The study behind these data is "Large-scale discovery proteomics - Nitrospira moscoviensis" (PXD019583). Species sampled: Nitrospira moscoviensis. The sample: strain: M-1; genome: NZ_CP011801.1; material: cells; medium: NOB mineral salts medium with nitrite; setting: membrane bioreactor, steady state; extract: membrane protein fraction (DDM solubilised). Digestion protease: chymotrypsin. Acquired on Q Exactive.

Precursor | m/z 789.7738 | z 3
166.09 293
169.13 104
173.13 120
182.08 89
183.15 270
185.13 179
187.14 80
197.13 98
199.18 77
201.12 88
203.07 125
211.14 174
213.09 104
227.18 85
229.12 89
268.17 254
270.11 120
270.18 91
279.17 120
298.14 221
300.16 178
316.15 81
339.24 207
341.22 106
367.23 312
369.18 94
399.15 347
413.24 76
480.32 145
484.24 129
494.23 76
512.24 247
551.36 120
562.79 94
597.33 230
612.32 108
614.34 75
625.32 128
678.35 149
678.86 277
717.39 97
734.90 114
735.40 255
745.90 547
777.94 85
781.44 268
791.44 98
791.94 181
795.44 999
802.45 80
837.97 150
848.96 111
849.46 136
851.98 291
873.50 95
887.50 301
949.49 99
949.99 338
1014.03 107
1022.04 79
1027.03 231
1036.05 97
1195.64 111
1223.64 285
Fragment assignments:
| m/z | ion |
|---|---|
| 745.90 | b14 2+ |
| 367.23 | internal PIGV |
| 887.50 | b17 2+ |
| 166.09 | y1 |
| 851.98 | b16 2+ |
| 1223.64 | b11 |
| 268.17 | b3 |
| 298.14 | internal PAE |
| 300.16 | internal EGL |
| 480.32 | internal PIGVI |
| 551.36 | internal PIGVIA |
| 279.17 | y2 |
| 1195.64 | a11 |
| 612.32 | b11 2+ |
| 341.22 | internal GVIA |
| 169.13 | a2 |
| 197.13 | b2 |
| 717.39 | b13 2+ |
| 270.18 | internal IGV |
| 316.15 | internal IDS |
| 413.24 | internal IAID |
Candidate: VPAERNKEEGLPIGVIAIDSIF
Certainty: 0.90
Also possible: none
Modified residues: none; Formula: C107H175N27O33; Share of listed intensity explained: 35%; Backbone bonds with an ion: 9 of 21; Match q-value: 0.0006; Source protein: DNA-directed RNA polymerase subunit alpha (rpoA, A0A0K2G9L2); Organism: Nitrospira moscoviensis